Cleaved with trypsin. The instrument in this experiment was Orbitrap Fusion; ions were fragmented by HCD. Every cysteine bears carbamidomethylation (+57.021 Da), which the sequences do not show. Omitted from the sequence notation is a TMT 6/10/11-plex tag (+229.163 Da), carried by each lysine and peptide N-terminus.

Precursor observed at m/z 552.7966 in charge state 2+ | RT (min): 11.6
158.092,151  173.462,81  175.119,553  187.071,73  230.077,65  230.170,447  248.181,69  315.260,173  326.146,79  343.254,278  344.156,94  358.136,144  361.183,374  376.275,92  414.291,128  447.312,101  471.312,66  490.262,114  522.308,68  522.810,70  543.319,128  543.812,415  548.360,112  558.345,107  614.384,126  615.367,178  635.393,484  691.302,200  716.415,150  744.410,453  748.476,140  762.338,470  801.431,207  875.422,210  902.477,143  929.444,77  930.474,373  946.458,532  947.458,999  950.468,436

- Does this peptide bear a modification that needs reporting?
  No, there is none to report.

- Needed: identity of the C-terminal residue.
  The residue is arginine (R).

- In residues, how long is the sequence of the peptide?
  The peptide is 9 residues long.

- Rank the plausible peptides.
  LAGSGEGER (very high)

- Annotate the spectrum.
  158.092 y1-17, 175.119 y1, 187.071 internal GE, 230.170 intact tag, 315.260 a1, 343.254 b1, 344.156 y3-17, 361.183 y3, 414.291 b2, 471.312 b3, 558.345 b4, 615.367 b5, 691.302 y7, 716.415 a6, 744.410 b6, 762.338 y8, 801.431 b7, 902.477 a8, 930.474 b8

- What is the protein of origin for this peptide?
  Geranylgeranyl transferase type-1 subunit beta (PGGT1B, P53609), residues 9 to 17.

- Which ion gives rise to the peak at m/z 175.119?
  Assignment for m/z 175.119: y1, i.e. the last residue (R), charge 1+.

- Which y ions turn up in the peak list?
  y1, y3, y7 and y8.